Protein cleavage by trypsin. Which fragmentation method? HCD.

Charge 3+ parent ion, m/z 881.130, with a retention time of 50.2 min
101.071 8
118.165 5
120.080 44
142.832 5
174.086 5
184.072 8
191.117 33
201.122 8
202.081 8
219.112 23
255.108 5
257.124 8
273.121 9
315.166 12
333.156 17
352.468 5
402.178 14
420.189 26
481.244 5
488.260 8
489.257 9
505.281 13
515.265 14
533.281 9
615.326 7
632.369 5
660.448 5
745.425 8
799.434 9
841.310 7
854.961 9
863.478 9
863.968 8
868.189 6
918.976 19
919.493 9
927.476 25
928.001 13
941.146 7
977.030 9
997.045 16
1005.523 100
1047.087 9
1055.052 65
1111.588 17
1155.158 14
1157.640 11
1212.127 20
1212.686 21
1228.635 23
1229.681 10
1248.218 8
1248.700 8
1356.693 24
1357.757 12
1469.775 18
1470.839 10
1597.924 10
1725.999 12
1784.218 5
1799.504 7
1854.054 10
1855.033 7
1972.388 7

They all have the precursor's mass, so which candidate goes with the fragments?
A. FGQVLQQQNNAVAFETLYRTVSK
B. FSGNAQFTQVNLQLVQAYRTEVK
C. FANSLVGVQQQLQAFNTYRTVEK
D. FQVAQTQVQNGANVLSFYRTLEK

Answer C: FANSLVGVQQQLQAFNTYRTVEK.

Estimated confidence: 99%
Peak annotations:
- y(17)(2+), 1005.523
- y(18)(2+), 1055.052
- immonium F, 120.080
- a(2), 191.117
- b(4), 420.189
- y(15)(2+), 927.476
- y(11), 1356.693
- y(10), 1228.635
- b(2), 219.112
- y(21)(2+), 1212.127
- y(15)-17(2+), 918.976
- y(12), 1469.775
- y(19)(2+), 1111.588
- b(3), 333.156
- b(4)-18, 402.178
- b(5)-18, 515.265
- a(5), 505.281
- int(NSL), 315.166
- b(5), 533.281
- y(13)(2+), 799.434
- int(ANS), 273.121
- y(16)(2+), 977.030
- int(NS), 202.081
- int(QQ), 257.124
- int(SL), 201.122
- int(NS-18), 184.072
- immonium Q, 101.071
- b(6)-17, 615.326
- int(ANS-18), 255.108
- int(NS-28), 174.086
- y(5), 632.369